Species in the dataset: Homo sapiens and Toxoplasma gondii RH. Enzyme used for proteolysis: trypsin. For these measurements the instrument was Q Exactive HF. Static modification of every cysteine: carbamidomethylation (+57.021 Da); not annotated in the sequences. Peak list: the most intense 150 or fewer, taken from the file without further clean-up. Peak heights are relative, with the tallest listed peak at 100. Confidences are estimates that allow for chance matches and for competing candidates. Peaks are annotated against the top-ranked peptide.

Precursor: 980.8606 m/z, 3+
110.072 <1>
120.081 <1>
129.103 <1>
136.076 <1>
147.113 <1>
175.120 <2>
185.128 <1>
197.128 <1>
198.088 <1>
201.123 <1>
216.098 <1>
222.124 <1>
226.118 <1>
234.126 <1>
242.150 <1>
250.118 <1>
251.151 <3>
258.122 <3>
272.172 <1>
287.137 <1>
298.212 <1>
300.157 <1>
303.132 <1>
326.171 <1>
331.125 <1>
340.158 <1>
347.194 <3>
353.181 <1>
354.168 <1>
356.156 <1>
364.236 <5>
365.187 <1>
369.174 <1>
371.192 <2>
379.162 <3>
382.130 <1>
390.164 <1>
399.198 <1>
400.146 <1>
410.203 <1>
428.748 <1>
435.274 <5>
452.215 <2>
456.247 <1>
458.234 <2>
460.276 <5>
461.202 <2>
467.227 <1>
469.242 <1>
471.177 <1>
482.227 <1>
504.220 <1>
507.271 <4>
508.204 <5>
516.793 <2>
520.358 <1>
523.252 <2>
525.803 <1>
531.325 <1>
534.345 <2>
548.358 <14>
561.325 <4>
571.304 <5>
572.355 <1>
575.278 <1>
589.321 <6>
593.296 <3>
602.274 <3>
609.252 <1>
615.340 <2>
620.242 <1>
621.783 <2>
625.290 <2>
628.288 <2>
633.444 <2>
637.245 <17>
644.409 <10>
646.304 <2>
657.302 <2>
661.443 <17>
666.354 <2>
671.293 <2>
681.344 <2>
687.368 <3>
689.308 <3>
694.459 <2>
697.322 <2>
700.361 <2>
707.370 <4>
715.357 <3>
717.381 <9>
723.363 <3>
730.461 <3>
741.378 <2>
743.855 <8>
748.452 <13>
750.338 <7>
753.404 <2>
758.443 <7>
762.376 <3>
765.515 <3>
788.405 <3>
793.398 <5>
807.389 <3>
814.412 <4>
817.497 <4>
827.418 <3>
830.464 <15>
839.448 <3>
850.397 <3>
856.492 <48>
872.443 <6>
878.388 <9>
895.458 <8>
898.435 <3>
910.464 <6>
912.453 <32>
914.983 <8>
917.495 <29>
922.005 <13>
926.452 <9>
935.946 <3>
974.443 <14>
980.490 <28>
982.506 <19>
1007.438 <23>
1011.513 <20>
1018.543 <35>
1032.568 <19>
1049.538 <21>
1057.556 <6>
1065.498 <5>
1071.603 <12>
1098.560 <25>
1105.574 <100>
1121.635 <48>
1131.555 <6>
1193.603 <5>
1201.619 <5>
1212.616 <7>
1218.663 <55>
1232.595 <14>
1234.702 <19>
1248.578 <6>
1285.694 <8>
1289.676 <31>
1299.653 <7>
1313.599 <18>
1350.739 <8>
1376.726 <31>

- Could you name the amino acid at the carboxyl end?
  Lysine (K)

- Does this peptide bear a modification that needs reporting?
  No, none to report.

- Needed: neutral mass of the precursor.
  Neutral mass: 2939.560 Da; formula: (m/z − 1.00728) × 3.

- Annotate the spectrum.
  147.11: y(1) +K
347.19: y(3) +AE
460.28: y(4) +L
589.32: y(5) +E
717.38: y(6) +Q
830.46: y(7) +L
917.50: y(8) +S
1018.54: y(9) +T
1105.57: y(10) +S
1218.66: y(11) +L
1376.73: y(13) +SA
910.46: y(17)(2+)
251.15: b(2) +LH
364.24: b(3) +L
435.27: b(4) +A
548.36: b(5) +L
661.44: b(6) +L
525.80: b(10)(2+)
1121.64: b(11) +A
561.33: b(11)(2+)
129.10: y(1)-H2O
571.30: y(5)-H2O
700.36: y(6)-NH3
1131.56: y(22)-H2O(2+)
730.46: b(7)-H2O
817.50: b(8)-H2O
516.79: b(10)-H2O(2+)
520.36: a(5)
633.44: a(6)
185.13: int. LA
198.09: int. SQ-H2O
201.12: int. LS
216.10: int. SQ
242.15: int. LQ
287.14: int. SQA
298.21: int. LAL
300.16: int. ALD
303.13: int. SSQ
331.13: int. DSQ
353.18: int. LQE-H2O
371.19: int. LQE
390.16: int. SSSQ
110.07: imm. H

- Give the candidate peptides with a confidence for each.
  LHLALLSSSQALDSQSALSTSLQELAEK
ID confidence: 0.99